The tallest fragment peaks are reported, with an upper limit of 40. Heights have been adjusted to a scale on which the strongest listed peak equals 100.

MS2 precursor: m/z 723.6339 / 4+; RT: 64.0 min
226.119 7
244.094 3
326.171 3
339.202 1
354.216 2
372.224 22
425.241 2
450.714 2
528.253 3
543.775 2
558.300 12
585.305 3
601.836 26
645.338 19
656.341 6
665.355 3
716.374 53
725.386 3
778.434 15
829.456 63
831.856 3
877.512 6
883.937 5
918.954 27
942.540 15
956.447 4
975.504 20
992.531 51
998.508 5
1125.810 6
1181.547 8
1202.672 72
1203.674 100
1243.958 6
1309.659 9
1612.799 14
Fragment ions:
internal APG: 226.119
internal PDL: 326.171
internal PGAL: 339.202
y_3-H2O+: 354.216
y_3+: 372.224
y_4+: 558.300
y_5+: 645.338
y_6+: 716.374
y_7+: 829.456
b_19++: 918.954
y_8+: 942.540
b_10+: 956.447
b_20++: 975.504
Best match: GPSGSC[+57.0215]PSILKPDLMAPGALILASWPQK
Confidence: 90%
Mods: carbamidomethylation on C6
Calculated mass: 2890.5085 Da
Error: -0.7 ppm
Explained intensity: 41%
Measured neutral mass: 2890.506 Da

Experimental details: Proteolysis: trypsin. Instrument for these spectra: Q Exactive.